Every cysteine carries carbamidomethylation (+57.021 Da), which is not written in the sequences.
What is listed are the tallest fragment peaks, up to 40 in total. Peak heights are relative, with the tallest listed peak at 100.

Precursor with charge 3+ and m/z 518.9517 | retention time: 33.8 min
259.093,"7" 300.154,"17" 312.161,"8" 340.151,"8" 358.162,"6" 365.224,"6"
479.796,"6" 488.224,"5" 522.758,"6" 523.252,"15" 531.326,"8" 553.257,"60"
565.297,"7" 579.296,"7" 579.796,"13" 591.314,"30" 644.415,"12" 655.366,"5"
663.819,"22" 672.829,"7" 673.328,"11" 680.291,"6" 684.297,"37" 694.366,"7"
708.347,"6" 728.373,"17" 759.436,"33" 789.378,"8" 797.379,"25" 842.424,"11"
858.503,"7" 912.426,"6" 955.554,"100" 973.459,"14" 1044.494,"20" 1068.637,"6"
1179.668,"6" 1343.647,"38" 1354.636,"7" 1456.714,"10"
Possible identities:
1) EVEEIPVDIKVER	99%
Modifications: none | Molecular formula: C68H115N17O24 | Theoretical neutral mass: 1553.8301 Da | Precursor error: +2.0 ppm | Explained intensity: 30% | Bond coverage: 7 of 12 | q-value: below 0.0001 | Neutral mass: 1553.833 Da | Residues whose order the peaks leave open: E1-E3, K10-R13
Ion assignments:
* 340.151 = b3-18
* 358.162 = b3
* 531.326 = y4
* 644.415 = y5
* 655.366 = y11-17(2+)
* 759.436 = y6
* 858.503 = y7
* 955.554 = y8
* 1068.637 = y9
* 1179.668 = y10-18
Probably co-isolated: VLADLAMNHPEAFK/3 at m/z 519.27, with y5 591.314, y6 728.373, y8 973.459, y9 1044.494, y12 1343.647

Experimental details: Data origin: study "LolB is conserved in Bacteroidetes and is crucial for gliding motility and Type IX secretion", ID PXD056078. Sample source (organism): Flavobacterium johnsoniae. Proteins were subjected to digestion with trypsin. The measurements were made on timsTOF Pro.